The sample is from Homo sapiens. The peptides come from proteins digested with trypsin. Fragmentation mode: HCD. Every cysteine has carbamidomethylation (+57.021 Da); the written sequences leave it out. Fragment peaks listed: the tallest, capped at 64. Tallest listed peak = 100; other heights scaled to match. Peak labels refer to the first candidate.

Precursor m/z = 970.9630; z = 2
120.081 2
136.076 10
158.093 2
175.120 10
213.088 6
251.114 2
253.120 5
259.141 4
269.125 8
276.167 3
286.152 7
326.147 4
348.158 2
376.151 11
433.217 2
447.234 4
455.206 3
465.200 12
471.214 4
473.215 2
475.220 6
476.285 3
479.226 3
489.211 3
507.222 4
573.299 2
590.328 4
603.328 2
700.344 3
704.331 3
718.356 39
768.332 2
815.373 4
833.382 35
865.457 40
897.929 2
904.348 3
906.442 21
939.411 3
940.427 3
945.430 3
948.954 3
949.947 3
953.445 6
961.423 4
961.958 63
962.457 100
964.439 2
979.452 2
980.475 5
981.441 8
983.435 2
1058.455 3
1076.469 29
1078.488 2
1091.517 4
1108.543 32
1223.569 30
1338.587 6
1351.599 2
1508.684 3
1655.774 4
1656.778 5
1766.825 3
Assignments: {"175.120": "y1 +R", "276.167": "y2 +T", "476.285": "y4 +SL", "590.328": "y5 +N", "865.457": "y7 +FQ", "980.475": "y8 +D", "1108.543": "y9 +Q", "1223.569": "y10 +D", "1338.587": "y11 +D", "1655.774": "y14 +FGI", "906.442": "y15 2+ +R", "286.152": "b2 +ER", "433.217": "b3 +F", "603.328": "b5 +GI", "718.356": "b6 +D", "833.382": "b7 +D", "1076.469": "b9 +QD", "1351.599": "b11 +FQ", "158.093": "y1-NH3", "259.141": "y2-NH3", "573.299": "y5-NH3", "1091.517": "y9-NH3", "897.929": "y15-NH3 2+", "269.125": "b2-NH3", "473.215": "b4-NH3", "700.344": "b6-H2O", "815.373": "b7-H2O", "1058.455": "b9-H2O", "768.332": "b13-NH3 2+", "961.958": "p-H2O 2+", "962.457": "p-NH3 2+", "120.081": "F immonium", "1656.778": "y14 isotope"}
Proposed peptide: ERFGIDDQDFQNSLTR
Chance of being right: 99%
PTMs: none; Calculated monoisotopic mass: 1939.9024 Da; Share of listed intensity explained: 78%; Source protein: Phosphatidylinositol 5-phosphate 4-kinase type-2 alpha (PIP4K2A, P48426); Neutral mass: 1939.911 Da; Order taken from the database: G4-I5, F10-Q11, S13-L14